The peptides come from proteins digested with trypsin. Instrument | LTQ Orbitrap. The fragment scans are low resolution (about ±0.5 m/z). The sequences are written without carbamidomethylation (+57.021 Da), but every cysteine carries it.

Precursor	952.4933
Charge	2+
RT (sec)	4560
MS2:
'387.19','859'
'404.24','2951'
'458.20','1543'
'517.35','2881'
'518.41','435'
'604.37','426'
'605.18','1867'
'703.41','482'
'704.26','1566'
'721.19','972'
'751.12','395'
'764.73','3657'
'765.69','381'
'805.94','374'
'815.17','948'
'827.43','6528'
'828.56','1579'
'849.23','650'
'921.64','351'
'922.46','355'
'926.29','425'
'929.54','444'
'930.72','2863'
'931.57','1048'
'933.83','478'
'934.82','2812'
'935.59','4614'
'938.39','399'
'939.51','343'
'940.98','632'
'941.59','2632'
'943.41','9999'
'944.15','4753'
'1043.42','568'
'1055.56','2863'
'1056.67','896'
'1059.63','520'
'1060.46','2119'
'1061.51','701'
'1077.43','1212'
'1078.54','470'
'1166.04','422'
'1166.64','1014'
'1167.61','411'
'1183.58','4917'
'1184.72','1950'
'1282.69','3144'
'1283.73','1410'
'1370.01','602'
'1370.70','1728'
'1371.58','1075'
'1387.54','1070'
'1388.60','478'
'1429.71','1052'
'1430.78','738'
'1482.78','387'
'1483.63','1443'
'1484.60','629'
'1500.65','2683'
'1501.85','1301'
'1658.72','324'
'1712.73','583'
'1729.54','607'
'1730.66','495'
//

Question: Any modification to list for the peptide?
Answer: No modifications to list.

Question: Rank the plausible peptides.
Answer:
1. QFQAFVQNNPNVISAAR | confident

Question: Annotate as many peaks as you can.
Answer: 517.35 y5, 827.43 y8, 941.59 y9, 1055.56 y10, 1183.58 y11, 1282.69 y12, 1429.71 y13, 751.12 y14++, 815.17 y15++, 721.19 b6, 1077.43 b9, 1387.54 b12, 1658.72 b15, 1166.64 y11-NH3, 805.94 y15-H2O++, 458.20 b4-NH3, 604.37 b5-H2O, 605.18 b5-NH3, 703.41 b6-H2O, 704.26 b6-NH3, 1059.63 b9-H2O, 1060.46 b9-NH3, 1370.70 b12-NH3, 1712.73 b16-NH3, 387.19 b3-NH3 or y4-NH3, 404.24 y4 or b3, 1500.65 y14 or b13, 943.41 precursor-H2O++, 518.41 y5 iso1, 828.56 y8 iso1, 1056.67 y10 iso1, 1061.51 b9-NH3 iso1, 1078.54 b9 iso1, 1167.61 y11-NH3 iso1, 1184.72 y11 iso1, 1283.73 y12 iso1, 1371.58 b12-NH3 iso1, 1388.60 b12 iso1, 1430.78 y13 iso1

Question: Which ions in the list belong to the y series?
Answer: y5, y8, y9, y10, y11, y12, y13, y14 and y15.

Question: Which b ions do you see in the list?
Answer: b6, b9, b12 and b15.